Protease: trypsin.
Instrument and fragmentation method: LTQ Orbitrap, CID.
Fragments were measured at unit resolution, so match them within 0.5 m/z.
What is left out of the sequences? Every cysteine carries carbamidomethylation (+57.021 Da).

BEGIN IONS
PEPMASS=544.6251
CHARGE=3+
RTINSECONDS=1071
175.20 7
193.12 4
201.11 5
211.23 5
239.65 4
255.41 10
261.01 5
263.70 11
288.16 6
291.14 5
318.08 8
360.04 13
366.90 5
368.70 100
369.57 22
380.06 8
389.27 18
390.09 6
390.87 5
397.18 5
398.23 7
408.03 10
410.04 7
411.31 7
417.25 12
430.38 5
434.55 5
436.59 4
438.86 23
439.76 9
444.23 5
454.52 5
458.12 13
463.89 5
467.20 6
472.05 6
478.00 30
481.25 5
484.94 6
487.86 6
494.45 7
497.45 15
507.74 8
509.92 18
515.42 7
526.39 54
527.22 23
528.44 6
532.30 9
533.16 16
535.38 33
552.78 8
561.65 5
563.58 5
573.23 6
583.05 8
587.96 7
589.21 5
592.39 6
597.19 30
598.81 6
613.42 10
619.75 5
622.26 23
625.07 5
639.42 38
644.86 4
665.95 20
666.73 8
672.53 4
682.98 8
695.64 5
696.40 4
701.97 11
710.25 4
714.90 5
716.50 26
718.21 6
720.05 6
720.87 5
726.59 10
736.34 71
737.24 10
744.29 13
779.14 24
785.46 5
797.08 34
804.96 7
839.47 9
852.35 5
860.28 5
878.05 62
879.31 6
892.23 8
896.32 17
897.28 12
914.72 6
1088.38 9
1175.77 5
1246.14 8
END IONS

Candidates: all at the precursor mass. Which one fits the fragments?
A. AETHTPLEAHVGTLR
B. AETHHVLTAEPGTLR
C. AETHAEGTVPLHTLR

C - AETHAEGTVPLHTLR. b and y ions with a match: 12 for A, 12 for B and 22 for C.

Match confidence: 99%
What each peak is:
m/z 288.16: y2
m/z 389.27: y3
m/z 526.39: y4
m/z 263.70: y4(2+)
m/z 639.42: y5
m/z 736.34: y6
m/z 368.70: y6(2+)
m/z 597.19: y11(2+)
m/z 665.95: y12(2+)
m/z 716.50: y13(2+)
m/z 478.00: y13(3+)
m/z 201.11: b2
m/z 797.08: b8
m/z 896.32: b9
m/z 552.78: y10-H2O(2+)
m/z 1088.38: b11-H2O
m/z 613.42: b12-H2O(2+)
m/z 497.45: y9(2+) or b10(2+)
m/z 622.26: b12(2+) or y5-NH3
m/z 390.09: y3 iso1
m/z 527.22: y4 iso1
m/z 737.24: y6 iso1
m/z 897.28: b9 iso1